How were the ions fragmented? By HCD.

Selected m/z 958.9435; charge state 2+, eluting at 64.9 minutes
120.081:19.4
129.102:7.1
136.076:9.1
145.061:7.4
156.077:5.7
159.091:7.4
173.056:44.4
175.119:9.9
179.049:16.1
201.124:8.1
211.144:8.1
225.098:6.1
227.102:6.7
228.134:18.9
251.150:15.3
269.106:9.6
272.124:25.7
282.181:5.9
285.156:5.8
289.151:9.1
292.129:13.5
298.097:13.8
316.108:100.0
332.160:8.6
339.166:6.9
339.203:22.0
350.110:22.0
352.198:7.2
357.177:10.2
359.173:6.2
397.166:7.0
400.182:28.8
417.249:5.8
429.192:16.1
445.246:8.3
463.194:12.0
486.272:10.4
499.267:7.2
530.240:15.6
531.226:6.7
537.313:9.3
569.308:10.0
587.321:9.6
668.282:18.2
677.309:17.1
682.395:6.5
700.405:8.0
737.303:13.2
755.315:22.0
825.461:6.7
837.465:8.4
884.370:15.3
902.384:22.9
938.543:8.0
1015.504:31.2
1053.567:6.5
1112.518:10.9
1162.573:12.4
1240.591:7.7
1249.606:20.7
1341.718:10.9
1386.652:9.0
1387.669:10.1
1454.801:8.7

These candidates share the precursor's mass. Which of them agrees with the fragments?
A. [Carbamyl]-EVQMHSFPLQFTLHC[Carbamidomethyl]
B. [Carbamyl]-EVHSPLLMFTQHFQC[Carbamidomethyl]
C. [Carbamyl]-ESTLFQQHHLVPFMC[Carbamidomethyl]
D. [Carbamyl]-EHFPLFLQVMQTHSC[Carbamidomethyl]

Candidate A: [Carbamyl]-EVQMHSFPLQFTLHC[Carbamidomethyl]. Matching b and y ions: 17 for A, 3 for B, 2 for C and 2 for D.

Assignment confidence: firm, 99%
Assignments:
179.05	y1
316.11	y2
429.19	y3
530.24	y4
677.31	y5
1015.50	y8
1162.57	y9
1249.61	y10
1386.65	y11
173.06	b1
272.12	b2
400.18	b3
531.23	b4
668.28	b5
755.32	b6
902.38	b7
1112.52	b9
298.10	y2-18
737.30	b6-18
884.37	b7-18
145.06	a1
211.14	int. PL
225.10	int. HS
228.13	int. VQ
251.15	int. LH
269.11	int. MH
332.16	int. SFP
339.20	int. PLQ
352.20	int. TLH
359.17	int. VQM
397.17	int. QMH
445.25	int. SFPL
486.27	int. FPLQ
499.27	int. FTLH
587.32	int. PLQFT
700.41	int. PLQFTL
120.08	immonium F